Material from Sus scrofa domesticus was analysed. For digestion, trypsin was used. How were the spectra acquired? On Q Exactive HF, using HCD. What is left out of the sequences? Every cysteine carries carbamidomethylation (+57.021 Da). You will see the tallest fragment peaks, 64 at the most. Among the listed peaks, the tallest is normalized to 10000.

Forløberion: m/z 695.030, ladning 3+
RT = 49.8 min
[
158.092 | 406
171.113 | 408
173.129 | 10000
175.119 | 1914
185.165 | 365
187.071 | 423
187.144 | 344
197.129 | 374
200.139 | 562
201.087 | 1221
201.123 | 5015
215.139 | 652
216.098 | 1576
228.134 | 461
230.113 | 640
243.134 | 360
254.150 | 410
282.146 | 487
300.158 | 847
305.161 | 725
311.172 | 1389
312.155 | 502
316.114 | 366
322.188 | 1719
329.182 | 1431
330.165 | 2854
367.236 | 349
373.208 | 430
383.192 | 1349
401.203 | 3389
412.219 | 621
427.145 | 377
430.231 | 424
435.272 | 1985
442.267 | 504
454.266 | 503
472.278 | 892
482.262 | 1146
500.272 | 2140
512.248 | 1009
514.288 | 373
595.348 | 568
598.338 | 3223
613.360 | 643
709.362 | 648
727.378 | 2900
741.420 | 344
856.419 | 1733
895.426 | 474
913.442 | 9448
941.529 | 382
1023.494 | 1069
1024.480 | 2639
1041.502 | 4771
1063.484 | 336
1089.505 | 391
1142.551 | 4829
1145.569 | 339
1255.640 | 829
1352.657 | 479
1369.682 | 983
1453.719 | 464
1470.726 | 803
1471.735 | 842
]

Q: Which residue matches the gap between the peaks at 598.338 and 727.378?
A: The peaks are 129.040 apart, matching glutamate (E) with residue mass 129.043.

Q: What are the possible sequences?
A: SLEAVITNLTQGEEYLFR 99%

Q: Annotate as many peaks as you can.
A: 175.119: y(1); 322.188: y(2); 435.272: y(3); 598.338: y(4); 727.378: y(5); 856.419: y(6); 913.442: y(7); 1041.502: y(8); 1142.551: y(9); 1255.640: y(10); 1369.682: y(11); 1470.726: y(12); 201.123: b(2); 330.165: b(3); 401.203: b(4); 500.272: b(5); 613.360: b(6); 941.529: b(9); 158.092: y(1)-NH3; 305.161: y(2)-NH3; 709.362: y(5)-H2O; 895.426: y(7)-H2O; 1023.494: y(8)-H2O; 1024.480: y(8)-NH3; 512.248: y(8)-H2O 2+; 1352.657: y(11)-NH3; 312.155: b(3)-H2O; 383.192: b(4)-H2O; 482.262: b(5)-H2O; 595.348: b(6)-H2O; 173.129: a(2); 373.208: a(4); 472.278: a(5); 171.113: int AV; 187.071: int GE; 187.144: int IT-CO; 197.129: int IT-H2O; 200.139: int NL-CO; 201.087: int EA; 215.139: int IT; 216.098: int TN; 228.134: int NL; 230.113: int TQ; 243.134: int LE; 282.146: int EAV-H2O; 300.158: int EAV; 311.172: int ITN-H2O; 316.114: int GEE; 329.182: int ITN; 430.231: int TNLT; 442.267: int ITNL; 1471.735: y(12) isotope

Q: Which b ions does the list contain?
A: b2, b3, b4, b5, b6 and b9.

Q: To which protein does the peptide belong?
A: Titin (A0A480SN35), residues 17960 to 17977; the same sequence is also encoded elsewhere (other genes: 20).